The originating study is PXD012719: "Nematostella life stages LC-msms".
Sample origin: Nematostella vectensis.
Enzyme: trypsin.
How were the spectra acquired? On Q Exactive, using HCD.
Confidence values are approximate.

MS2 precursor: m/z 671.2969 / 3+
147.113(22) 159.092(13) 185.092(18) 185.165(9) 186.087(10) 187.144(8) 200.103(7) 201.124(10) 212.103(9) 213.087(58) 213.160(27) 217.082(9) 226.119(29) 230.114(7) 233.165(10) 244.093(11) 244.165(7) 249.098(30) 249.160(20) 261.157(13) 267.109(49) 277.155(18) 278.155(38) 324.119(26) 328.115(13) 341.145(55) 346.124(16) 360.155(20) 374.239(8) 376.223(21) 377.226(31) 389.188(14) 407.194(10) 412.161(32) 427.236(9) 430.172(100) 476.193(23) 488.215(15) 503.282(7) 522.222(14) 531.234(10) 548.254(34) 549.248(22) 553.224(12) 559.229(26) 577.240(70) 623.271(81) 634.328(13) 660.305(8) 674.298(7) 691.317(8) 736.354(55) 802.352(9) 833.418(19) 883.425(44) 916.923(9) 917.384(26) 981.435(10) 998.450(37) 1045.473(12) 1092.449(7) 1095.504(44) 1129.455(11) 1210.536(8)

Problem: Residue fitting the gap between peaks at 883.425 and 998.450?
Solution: Observed 115.025, residue mass 115.027, matched to aspartate (D).

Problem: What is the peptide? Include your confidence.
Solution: EHYFPQDPDFITDEMK (confidence 99%)

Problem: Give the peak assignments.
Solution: 147.113 y1 +K, 278.155 y2 +M, 407.194 y3 +E, 522.222 y4 +D, 623.271 y5 +T, 736.354 y6 +I, 883.425 y7 +F, 998.450 y8 +D, 1095.504 y9 +P, 548.254 y9(2+), 1210.536 y10 +D, 267.109 b2 +EH, 430.172 b3 +Y, 577.240 b4 +F, 674.298 b5 +P, 802.352 b6 +Q, 917.384 b7 +D, 1129.455 b9 +PD, 389.188 y3-18, 249.098 b2-18, 412.161 b3-18, 559.229 b4-18, 549.248 a4, 185.092 int(DP-28), 213.087 int(DP), 217.082 int(TD), 226.119 int(PQ), 244.093 int(QD), 328.115 int(DPD), 341.145 int(PQD), 346.124 int(TDE), 360.155 int(PDF), 488.215 int(FPQD), 553.224 int(PQDPD)

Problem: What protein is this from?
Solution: Uncharacterized protein (NEMVEDRAFT_v1g70058, A7S7J4), residues 30 to 45 (not unique: other genes encoding it, 2).

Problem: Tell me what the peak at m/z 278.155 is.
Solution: At m/z 278.155: y2, corresponding to the last 2 residues (MK), charge 1+.

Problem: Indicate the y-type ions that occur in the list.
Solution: y1, y2, y3, y4, y5, y6, y7, y8, y9 and y10.

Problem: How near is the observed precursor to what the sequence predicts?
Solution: The calculated m/z equals 671.2963; accordingly, the error equals +1.0 ppm.